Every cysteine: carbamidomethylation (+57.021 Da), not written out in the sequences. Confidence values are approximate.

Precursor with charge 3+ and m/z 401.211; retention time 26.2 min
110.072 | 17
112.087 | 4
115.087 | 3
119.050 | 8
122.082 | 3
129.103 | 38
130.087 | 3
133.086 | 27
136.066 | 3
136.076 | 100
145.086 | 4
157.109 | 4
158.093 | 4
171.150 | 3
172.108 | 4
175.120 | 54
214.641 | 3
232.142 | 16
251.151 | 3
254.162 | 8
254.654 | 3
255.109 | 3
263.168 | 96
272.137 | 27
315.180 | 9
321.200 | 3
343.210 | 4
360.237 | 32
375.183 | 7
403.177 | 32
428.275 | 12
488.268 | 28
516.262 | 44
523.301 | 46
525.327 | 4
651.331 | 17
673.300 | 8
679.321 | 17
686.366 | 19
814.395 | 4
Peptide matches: {"RDMLYYKGR": "near certain"}
Modified residues: none | Chemical formula: C53H84N16O14S | Theoretical neutral mass: 1200.6074 Da | Intensity explained: 64% | Cleavages seen: 7 of 8 | Source protein: Spermatogenesis-associated protein 13 (SPATA13, Q96N96) | Residues: 493-501 | Taxon: Homo sapiens | Residues the ladder does not order: R1-D2
Peak annotations:
- immonium R-NH3, 112.087
- immonium Y, 136.076
- y1-H2O, 157.109
- y1-NH3, 158.093
- y3-NH3++, 172.108
- y1, 175.120
- y2, 232.142
- b2-NH3, 255.109
- b2, 272.137
- y3-NH3, 343.210
- y3, 360.237
- a3, 375.183
- b3, 403.177
- a4, 488.268
- b4, 516.262
- y4, 523.301
- a5, 651.331
- b5, 679.321
- y5, 686.366

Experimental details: The sample derives from Homo sapiens. Proteins were digested with trypsin. Fragmentation by HCD.